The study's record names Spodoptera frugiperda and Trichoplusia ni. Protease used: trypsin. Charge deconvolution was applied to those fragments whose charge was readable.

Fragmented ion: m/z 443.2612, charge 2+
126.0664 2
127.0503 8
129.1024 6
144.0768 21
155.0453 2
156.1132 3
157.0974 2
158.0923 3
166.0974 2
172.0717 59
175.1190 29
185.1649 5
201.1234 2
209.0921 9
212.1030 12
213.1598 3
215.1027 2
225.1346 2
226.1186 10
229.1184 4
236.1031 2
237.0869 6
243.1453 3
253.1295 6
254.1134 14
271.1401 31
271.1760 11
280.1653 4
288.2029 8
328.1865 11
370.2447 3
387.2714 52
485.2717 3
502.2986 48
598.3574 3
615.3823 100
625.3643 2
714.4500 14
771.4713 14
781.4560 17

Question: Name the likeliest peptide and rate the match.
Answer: NGVLDVIR
Confidence: confident, 99%

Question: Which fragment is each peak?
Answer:
* 129.1024 = internal GV-CO
* 144.0768 = a2
* 155.0453 = b2-NH3
* 157.0974 = internal GV
* 158.0923 = y1-NH3
* 172.0717 = b2
* 175.1190 = y1
* 185.1649 = internal VL-CO
* 201.1234 = internal LD-CO
* 213.1598 = internal VL
* 215.1027 = internal DV
* 229.1184 = internal LD
* 243.1453 = a3
* 253.1295 = b3-H2O
* 254.1134 = b3-NH3
* 271.1401 = b3
* 271.1760 = y2-NH3
* 288.2029 = y2
* 328.1865 = internal VLD
* 370.2447 = y3-NH3
* 387.2714 = y3
* 485.2717 = y4-NH3
* 502.2986 = y4
* 598.3574 = y5-NH3
* 615.3823 = y5
* 714.4500 = y6
* 771.4713 = y7

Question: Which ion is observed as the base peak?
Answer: Ion: y5. m/z: 615.3823. Corresponds to the last 5 residues (LDVIR), charge 1+.

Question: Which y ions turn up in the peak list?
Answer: y1, y2, y3, y4, y5, y6 and y7.